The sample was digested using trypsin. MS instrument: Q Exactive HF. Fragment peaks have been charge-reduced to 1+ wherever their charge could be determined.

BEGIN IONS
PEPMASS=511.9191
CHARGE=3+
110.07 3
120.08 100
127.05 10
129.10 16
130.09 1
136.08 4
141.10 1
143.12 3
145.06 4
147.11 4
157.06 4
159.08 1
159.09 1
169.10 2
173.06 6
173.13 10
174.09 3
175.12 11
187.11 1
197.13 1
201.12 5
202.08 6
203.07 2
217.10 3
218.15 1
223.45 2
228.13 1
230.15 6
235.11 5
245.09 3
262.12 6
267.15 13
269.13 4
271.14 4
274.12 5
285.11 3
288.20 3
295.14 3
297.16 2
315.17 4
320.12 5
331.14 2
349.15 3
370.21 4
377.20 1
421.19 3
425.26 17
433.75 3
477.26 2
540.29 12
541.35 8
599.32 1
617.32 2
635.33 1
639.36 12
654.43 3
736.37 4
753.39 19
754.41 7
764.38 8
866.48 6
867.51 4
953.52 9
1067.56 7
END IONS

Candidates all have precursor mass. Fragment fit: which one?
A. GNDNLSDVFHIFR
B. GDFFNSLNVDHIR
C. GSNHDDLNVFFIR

It is B, GDFFNSLNVDHIR.

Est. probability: 99%
Explained peaks: imm(H) (110.07), imm(F) (120.08), a2 (145.06), b2 (173.06), int SL-28 (173.13), int NS-28 (174.09), y1 (175.12), int SL (201.12), int NS (202.08), int LN (228.13), int FN (262.12), int FF-28 (267.15), y2 (288.20), int FF (295.14), int NSL-18 (297.16), int NSL (315.17), b3 (320.12), int FNS-18 (331.14), int FNS (349.15), y6^2 (377.20), y3 (425.26), y7^2 (433.75), y8^2 (477.26), y4 (540.29), y5 (639.36), y6-17 (736.37), y6 (753.39), y7 (866.48), y8 (953.52), y9 (1067.56)